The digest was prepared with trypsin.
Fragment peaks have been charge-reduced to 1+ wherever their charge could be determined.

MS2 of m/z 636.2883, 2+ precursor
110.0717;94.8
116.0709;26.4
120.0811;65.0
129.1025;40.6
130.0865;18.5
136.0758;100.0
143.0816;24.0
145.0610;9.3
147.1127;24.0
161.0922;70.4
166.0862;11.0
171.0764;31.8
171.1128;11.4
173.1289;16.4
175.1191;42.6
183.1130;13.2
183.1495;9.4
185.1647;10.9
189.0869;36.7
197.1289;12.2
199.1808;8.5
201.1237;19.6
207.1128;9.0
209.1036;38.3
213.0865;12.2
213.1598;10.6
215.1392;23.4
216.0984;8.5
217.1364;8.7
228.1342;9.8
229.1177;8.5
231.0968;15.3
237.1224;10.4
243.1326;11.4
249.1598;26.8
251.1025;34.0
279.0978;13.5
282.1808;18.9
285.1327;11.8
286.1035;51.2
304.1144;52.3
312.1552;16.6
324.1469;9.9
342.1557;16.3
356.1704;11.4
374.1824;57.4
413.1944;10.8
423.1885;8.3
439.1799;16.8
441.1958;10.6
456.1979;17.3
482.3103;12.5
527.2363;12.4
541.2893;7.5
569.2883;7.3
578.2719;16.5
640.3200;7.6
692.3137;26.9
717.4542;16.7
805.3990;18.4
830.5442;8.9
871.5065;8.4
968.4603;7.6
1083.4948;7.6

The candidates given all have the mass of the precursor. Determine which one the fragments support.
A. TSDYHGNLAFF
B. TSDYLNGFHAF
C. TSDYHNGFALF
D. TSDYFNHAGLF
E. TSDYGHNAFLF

B, i.e. TSDYLNGFHAF. The b and y ions that match come to 6 for A, 10 for B, 6 for C, 6 for D and 6 for E.

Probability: 99%
Assigned peaks: 166.0862 is y1, 237.1224 is y2, 374.1824 is y3, 578.2719 is y5, 692.3137 is y6, 805.3990 is y7, 968.4603 is y8, 1083.4948 is y9, 189.0869 is b2, 304.1144 is b3, 356.1704 is y3-H2O, 171.0764 is b2-H2O, 286.1035 is b3-H2O, 161.0922 is a2, 209.1036 is internal HA, 228.1342 is internal LN, 251.1025 is internal DY-CO, 279.0978 is internal DY, 285.1327 is internal FH, 342.1557 is internal GFH, 413.1944 is internal GFHA, 456.1979 is internal NGFH, 110.0717 is imm. H, 120.0811 is imm. F, 136.0758 is imm. Y